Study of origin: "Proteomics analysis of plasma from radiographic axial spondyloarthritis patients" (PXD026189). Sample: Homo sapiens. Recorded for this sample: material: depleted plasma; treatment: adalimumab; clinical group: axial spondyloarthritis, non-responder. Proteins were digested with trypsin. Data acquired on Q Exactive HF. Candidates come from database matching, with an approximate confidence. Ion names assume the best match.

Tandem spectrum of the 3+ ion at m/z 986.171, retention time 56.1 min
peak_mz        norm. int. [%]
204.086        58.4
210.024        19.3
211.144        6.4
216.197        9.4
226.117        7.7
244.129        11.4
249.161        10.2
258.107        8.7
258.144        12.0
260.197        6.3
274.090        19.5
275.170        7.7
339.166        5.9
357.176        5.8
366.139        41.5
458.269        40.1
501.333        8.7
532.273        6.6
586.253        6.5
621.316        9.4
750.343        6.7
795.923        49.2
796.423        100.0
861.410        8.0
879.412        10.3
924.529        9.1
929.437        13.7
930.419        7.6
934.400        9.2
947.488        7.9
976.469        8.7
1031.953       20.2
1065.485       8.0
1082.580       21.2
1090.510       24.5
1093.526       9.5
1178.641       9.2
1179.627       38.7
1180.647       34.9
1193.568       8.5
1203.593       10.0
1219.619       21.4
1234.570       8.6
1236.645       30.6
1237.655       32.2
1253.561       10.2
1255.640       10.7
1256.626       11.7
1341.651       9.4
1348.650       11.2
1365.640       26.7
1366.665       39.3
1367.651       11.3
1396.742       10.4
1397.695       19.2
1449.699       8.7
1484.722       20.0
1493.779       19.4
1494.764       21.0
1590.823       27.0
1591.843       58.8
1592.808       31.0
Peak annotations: y2 (275.170); y4 (501.333); y12 (1396.742); y13 (1493.779); y14 (1590.823); y14^2+ (795.923); b5 (621.316); b7 (879.412); b8 (1065.485); b10 (1253.561); b11 (1366.665); b23^2+ (1341.651); y2-17 (258.144); b7-18 (861.410); b11-18 (1348.650); a2 (249.161)
Best match: YLDKTEQ[Deamidated]WSTLPPETKDHAVDLIQK
Estimated probability: 85%
Lower-ranked matches: none of these (prob. 15%)
Modified residues: deamidation on Q7
Intensity explained: 22%
Cleavages seen: 9 of 24
Stretches of unproven order: Y1-T5, E6-Q7, S9-T10, E14-D21, Q24-K25